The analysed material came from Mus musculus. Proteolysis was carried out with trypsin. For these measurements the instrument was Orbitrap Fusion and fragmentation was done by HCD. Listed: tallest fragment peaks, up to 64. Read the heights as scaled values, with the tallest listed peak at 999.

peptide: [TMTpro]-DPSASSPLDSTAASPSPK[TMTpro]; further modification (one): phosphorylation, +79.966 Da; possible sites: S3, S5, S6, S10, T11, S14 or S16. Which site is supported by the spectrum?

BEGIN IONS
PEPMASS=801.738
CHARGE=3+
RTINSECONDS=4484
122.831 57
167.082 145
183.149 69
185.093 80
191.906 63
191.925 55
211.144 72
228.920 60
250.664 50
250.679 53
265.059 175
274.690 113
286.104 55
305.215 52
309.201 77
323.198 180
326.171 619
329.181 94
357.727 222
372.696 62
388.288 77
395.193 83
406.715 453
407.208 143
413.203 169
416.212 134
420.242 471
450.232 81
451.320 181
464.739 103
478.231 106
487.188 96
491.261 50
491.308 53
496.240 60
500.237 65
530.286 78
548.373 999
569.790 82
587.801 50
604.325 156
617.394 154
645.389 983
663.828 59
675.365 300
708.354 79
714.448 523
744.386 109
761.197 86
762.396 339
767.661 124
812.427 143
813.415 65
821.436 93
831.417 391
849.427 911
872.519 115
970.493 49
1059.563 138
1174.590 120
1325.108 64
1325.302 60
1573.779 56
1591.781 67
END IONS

The modification lies on S16, hence [TMTpro]-DPSASSPLDSTAASPS[Phospho]PK[TMTpro]. S16, not S14, is consistent with y4²⁺ at 406.715, y4 at 812.427 and b14 at 1591.781. A modification at S16 accounts for y4²⁺ at 406.715, y5²⁺ at 450.232 and y4 at 812.427, whereas one at T11 does not. y4²⁺ at 406.715, y5²⁺ at 450.232 and y4 at 812.427 can be explained by S16 but not by S10.

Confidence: confident, 99%
Peak annotations:
- 167.082: internal PS-H2O
- 183.149: internal PL-CO
- 185.093: internal PS
- 211.144: internal PL
- 265.059: internal PS[Phospho]
- 274.690: y2²⁺
- 305.215: cleaved tag
- 309.201: y3-H3PO4²⁺
- 326.171: internal PLD
- 357.727: y4-H3PO4²⁺
- 406.715: y4²⁺
- 413.203: internal SPLD
- 420.242: b1
- 450.232: y5²⁺
- 451.320: y1
- 548.373: y2
- 604.325: b3
- 617.394: y3-H3PO4
- 675.365: b4
- 714.448: y4-H3PO4
- 744.386: b5-H2O
- 762.396: b5
- 812.427: y4
- 821.436: a6
- 831.417: b6-H2O
- 849.427: b6
- 872.519: y6-H3PO4
- 970.493: y6
- 1059.563: b8
- 1174.590: b9
- 1573.779: b14-H2O
- 1591.781: b14